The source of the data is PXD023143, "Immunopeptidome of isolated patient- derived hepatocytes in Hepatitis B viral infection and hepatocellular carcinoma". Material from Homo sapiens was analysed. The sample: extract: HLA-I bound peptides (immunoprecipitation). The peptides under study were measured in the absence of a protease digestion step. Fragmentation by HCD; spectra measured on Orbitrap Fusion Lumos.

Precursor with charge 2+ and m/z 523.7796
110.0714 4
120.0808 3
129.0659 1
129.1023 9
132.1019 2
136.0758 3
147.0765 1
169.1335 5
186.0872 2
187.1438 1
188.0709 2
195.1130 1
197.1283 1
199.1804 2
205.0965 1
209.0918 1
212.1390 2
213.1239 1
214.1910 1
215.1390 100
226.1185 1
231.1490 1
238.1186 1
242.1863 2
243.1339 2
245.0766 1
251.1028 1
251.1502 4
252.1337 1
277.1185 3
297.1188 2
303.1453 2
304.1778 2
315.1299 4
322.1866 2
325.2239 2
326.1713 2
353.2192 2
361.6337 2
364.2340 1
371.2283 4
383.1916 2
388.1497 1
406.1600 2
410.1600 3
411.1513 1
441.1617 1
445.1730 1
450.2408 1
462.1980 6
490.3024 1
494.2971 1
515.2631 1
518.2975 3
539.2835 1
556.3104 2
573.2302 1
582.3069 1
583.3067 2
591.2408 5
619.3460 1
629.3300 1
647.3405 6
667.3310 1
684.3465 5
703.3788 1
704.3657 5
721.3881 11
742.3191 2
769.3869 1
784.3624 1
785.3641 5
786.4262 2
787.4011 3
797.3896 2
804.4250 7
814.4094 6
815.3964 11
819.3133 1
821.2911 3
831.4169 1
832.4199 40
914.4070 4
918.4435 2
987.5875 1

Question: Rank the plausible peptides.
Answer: KIEFEGQPV (secure, 99%)

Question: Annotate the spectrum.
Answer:
ion	m/z
imm(F)	120.0808
internal-GQ	186.0872
y2-H2O	197.1283
a2	214.1910
y2	215.1390
internal-QP	226.1185
b2	242.1863
internal-IE	243.1339
internal-EF	277.1185
internal-EGQ-H2O	297.1188
internal-EGQ	315.1299
y3-NH3	326.1713
b3-H2O	353.2192
b3	371.2283
y4-NH3	383.1916
internal-EFE-H2O	388.1497
internal-EFE	406.1600
internal-FEGQ	462.1980
a4	490.3024
parent-NH3²⁺	515.2631
b4	518.2975
a5	619.3460
b5-H2O	629.3300
b5	647.3405
b6	704.3657
a7	804.4250
b7-H2O	814.4094
b7-NH3	815.3964
b7	832.4199

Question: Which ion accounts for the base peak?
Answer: m/z 215.1390 = y2; the last 2 residues (PV), charge 1+.

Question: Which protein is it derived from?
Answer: Carbamoyl-phosphate synthase [ammonia], mitochondrial (CPS1, P31327), residues 182 to 190.